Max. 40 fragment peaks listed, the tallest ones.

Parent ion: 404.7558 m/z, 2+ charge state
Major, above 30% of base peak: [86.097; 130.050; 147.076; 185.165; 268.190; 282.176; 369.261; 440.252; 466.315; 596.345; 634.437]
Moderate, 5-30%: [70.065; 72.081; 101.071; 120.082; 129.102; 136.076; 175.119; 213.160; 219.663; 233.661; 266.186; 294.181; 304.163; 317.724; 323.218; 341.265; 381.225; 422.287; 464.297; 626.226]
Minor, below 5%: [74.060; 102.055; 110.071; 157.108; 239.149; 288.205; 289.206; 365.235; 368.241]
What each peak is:
b3	369.26
y1	147.08
y1-NH3	130.05
a2	185.17
b4	466.32
imm(L/I)	86.10
y4	440.25
y5	596.35
b4²⁺	233.66
imm(P)	70.07
a3	341.27
b2	213.16
imm(V)	72.08
imm(Q)	101.07
internal PPV	294.18
Potential peptides:
1. LVRPPVQ [0.70]
2. none of these [0.30]
Neutral mass: 807.497 Da

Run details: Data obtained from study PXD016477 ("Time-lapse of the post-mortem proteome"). Biological source: Mus musculus. Conditions of this sample: strain: CBB6F1; material: mandible (dentary); genotype: wild type; treatment: post-mortem at 21 °C; time: 24 h post-mortem. Protein cleavage by trypsin. The mass spectrometer was Q Exactive.